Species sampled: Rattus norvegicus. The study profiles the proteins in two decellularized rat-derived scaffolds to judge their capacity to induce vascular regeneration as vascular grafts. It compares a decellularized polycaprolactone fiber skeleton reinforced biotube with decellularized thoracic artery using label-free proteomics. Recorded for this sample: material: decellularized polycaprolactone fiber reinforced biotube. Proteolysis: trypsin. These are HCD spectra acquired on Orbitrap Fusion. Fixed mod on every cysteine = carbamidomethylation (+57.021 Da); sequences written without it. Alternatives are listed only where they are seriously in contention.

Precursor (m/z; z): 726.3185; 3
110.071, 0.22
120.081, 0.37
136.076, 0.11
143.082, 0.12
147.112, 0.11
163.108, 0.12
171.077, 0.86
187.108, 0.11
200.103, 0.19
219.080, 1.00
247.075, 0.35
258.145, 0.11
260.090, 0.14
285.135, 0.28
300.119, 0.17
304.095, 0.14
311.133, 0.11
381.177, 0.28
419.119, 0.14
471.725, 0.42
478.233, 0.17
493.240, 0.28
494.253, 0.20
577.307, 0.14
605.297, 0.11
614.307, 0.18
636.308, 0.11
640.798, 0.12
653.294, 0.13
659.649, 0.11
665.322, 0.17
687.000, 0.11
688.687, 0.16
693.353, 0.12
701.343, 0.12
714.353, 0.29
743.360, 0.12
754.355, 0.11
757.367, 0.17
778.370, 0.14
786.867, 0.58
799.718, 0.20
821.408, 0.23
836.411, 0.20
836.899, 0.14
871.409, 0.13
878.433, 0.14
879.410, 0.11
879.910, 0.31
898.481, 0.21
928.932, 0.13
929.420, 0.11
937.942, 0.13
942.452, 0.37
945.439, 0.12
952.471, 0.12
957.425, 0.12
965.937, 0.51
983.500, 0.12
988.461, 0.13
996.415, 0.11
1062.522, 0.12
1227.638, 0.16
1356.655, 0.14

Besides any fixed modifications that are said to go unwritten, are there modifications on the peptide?
No, there is none to report.

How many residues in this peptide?
Residues: 20.

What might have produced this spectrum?
* DMGDSVSEESNQALHVAMEK - 0.99

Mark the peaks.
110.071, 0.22 immonium H
120.081, 0.37 none
136.076, 0.11 none
143.082, 0.12 none
147.112, 0.11 y1
163.108, 0.12 none
171.077, 0.86 none
187.108, 0.11 internal-SV
200.103, 0.19 internal-QA
219.080, 1.00 a2
247.075, 0.35 b2
258.145, 0.11 y2-H2O
260.090, 0.14 none
285.135, 0.28 none
300.119, 0.17 none
304.095, 0.14 b3
311.133, 0.11 none
381.177, 0.28 none
419.119, 0.14 b4
471.725, 0.42 none
478.233, 0.17 y4
493.240, 0.28 none
494.253, 0.20 none
577.307, 0.14 y5
605.297, 0.11 y11-H2O(2+)
614.307, 0.18 y11(2+)
636.308, 0.11 none
640.798, 0.12 none
653.294, 0.13 none
659.649, 0.11 none
665.322, 0.17 none
687.000, 0.11 none
688.687, 0.16 none
693.353, 0.12 none
701.343, 0.12 none
714.353, 0.29 y6
743.360, 0.12 y13(2+)
754.355, 0.11 none
757.367, 0.17 none
778.370, 0.14 y14-NH3(2+)
786.867, 0.58 y14(2+)
799.718, 0.20 none
821.408, 0.23 none
836.411, 0.20 y15(2+)
836.899, 0.14 none
871.409, 0.13 y16-NH3(2+)
878.433, 0.14 none
879.410, 0.11 none
879.910, 0.31 y16(2+)
898.481, 0.21 y8
928.932, 0.13 y17-NH3(2+)
929.420, 0.11 none
937.942, 0.13 none
942.452, 0.37 none
945.439, 0.12 none
952.471, 0.12 none
957.425, 0.12 y18-NH3(2+)
965.937, 0.51 y18(2+)
983.500, 0.12 none
988.461, 0.13 none
996.415, 0.11 none
1062.522, 0.12 none
1227.638, 0.16 y11
1356.655, 0.14 y12

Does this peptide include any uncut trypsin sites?
No site was missed.

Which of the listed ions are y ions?
y1, y4, y5, y6, y8, y11, y12, y13, y14, y15, y16 and y18.